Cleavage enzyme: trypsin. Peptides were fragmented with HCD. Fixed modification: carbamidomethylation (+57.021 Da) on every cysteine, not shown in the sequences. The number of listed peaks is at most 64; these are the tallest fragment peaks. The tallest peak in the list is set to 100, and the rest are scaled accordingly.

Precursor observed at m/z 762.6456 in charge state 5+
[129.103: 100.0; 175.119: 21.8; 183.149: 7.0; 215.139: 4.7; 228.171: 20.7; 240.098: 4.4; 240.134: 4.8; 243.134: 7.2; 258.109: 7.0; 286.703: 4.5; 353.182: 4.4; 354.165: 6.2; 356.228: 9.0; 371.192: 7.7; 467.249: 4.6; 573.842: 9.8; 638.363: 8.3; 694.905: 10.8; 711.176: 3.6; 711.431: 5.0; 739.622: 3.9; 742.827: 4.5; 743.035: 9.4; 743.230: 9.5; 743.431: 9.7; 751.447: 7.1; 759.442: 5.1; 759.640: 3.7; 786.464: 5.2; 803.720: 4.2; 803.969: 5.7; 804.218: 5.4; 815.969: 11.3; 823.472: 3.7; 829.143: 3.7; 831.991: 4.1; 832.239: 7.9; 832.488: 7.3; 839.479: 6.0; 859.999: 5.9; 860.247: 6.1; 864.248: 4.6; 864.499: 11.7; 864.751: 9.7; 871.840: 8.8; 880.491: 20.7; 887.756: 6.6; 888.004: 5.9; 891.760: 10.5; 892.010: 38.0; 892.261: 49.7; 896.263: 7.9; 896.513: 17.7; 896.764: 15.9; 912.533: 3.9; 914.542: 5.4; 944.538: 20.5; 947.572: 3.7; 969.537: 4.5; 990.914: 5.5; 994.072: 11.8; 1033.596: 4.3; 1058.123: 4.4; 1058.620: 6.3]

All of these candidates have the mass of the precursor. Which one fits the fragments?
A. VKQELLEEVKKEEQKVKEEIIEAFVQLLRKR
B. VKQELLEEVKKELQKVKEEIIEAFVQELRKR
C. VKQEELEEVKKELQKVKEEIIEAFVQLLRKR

VKQELLEEVKKELQKVKEEIIEAFVQELRKR, option B. Match counts for b and y ions: 11 for A, 18 for B and 6 for C.

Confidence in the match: 0.99
Matched peaks:
- y1, 175.12
- b2, 228.17
- y4 2+, 286.70
- internal-QEL-H2O, 353.18
- b3, 356.23
- internal-QEL, 371.19
- y9 2+, 573.84
- y10 2+, 638.36
- y11 2+, 694.91
- y30 5+, 742.83
- y30 5+ isotope, 743.04
- y30 5+ 2nd isotope, 743.23
- y30 5+ 3rd isotope, 743.43
- y12 2+, 751.45
- y13 2+, 815.97
- y20 3+, 829.14
- b14-NH3 2+, 839.48
- y21 3+, 871.84
- y14 2+, 880.49
- y22 3+, 914.54
- y15 2+, 944.54
- y23 3+, 947.57
- y16 2+, 994.07
- y25 3+, 1033.60
- y17 2+, 1058.12
- y8-NH3, 1058.62